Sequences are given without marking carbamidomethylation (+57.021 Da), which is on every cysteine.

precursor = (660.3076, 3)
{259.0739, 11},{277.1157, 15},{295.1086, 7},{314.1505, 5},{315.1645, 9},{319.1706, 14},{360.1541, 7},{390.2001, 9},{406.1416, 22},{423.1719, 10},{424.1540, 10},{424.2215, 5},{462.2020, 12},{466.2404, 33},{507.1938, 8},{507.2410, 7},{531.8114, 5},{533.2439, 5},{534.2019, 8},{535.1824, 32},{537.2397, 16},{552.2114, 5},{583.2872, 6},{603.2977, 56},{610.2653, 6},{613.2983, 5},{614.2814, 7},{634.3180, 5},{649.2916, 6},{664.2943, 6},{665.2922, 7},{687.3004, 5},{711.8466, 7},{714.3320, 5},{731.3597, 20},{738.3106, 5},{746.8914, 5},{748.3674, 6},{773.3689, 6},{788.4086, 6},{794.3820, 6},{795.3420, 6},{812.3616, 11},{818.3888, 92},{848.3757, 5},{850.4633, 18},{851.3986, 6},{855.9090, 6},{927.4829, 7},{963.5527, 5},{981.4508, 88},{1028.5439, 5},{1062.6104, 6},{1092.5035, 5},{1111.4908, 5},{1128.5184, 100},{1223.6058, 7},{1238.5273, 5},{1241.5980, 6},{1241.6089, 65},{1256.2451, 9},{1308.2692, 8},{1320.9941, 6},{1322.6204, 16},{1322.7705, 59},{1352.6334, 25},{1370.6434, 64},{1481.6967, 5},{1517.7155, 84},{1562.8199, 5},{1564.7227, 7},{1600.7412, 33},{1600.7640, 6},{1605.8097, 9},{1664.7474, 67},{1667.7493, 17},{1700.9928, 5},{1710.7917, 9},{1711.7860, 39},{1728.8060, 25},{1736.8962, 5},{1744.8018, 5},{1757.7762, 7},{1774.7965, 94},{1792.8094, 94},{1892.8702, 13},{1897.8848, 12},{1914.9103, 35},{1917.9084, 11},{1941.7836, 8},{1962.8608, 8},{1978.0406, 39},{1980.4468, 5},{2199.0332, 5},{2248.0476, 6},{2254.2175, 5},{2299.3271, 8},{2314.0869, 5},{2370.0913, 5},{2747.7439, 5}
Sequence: SVQM(ox)FELFYSQHFSGR
Certainty: 99%
Not ruled out: nothing close
Mods: oxidation on M4; Formula: C90H127N23O26S; Calculated monoisotopic mass: 1977.9043 Da; Precursor mass error: -1.7 ppm; Intensity explained: 62%; Source protein: Cullin-2 (Cul2, Q9D4H8); Position in protein: 536-551
Assignments:
  1128.5184 y_9
  1792.8094 y_14
  1774.7965 y_14-H2O
  818.3888 y_7
  981.4508 y_8
  1517.7155 y_12
  1664.7474 y_13
  1241.6089 y_10
  1370.6434 y_11
  603.2977 y_5
  466.2404 y_4
  1600.7412 y_13-CH4SO
  1352.6334 y_11-H2O
  1728.8060 y_14-CH4SO
  406.1416 int M(ox)FE-H2O
  731.3597 y_6
  537.2397 int M(ox)FEL
  277.1157 int FE
  319.1706 y_3
  462.2020 b_4
  424.1540 int M(ox)FE
  423.1719 int QM(ox)F
  390.2001 int FEL
  315.1645 b_3
  295.1086 int M(ox)F
  851.3986 b_7
  424.2215 int LFY
  714.3320 y_6-NH3
  552.2114 int QM(ox)FE
  1111.4908 y_9-NH3
  738.3106 b_6

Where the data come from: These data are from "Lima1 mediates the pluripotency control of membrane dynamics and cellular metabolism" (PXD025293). The analysed material came from Mus musculus. Experimental condition: treatment: proximity-dependent biotinylation of Lima1 interactors; extract: anti-biotin antibody enrichment of biotinylated peptides. Proteolysis: trypsin. The spectra were recorded on timsTOF Pro. Charge deconvolution was applied to those fragments whose charge was readable.